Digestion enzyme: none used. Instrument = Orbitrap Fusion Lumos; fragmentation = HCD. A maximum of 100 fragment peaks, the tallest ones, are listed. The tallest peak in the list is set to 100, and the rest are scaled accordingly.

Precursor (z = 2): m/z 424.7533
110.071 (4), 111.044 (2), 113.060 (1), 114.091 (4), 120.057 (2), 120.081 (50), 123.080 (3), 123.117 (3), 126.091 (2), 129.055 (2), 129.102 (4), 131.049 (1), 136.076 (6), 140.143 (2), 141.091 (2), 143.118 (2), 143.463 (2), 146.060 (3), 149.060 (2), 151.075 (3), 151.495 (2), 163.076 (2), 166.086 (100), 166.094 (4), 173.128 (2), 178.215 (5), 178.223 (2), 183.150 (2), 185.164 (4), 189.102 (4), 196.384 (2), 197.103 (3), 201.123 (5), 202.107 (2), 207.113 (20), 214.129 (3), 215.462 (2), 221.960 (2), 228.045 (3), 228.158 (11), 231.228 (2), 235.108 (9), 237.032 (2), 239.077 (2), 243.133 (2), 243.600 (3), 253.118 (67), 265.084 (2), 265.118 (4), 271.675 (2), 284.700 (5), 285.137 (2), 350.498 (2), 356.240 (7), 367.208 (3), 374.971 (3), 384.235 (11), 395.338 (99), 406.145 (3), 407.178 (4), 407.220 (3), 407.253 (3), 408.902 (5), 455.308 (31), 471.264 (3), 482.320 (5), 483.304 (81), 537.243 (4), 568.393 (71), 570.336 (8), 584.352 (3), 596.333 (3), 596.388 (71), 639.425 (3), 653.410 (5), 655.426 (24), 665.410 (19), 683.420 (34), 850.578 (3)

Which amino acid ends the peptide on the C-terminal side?
Phenylalanine, symbol F.

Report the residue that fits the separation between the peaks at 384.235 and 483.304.
Observed 99.069, residue mass 99.068, matched to valine (V).

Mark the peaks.
  166.086 y1+
  253.118 y2+
  214.129 b2+
  384.235 b4+
  483.304 b5+
  596.388 b6+
  683.420 b7+
  235.108 y2-H2O+
  197.103 b2-NH3+
  367.208 b4-NH3+
  665.410 b7-H2O+
  356.240 a4+
  455.308 a5+
  568.393 a6+
  655.426 a7+
  173.128 internal IS-CO
  201.123 internal IS
  120.081 Imm-F

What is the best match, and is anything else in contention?
GRGIVISF
Chance of being right: 0.99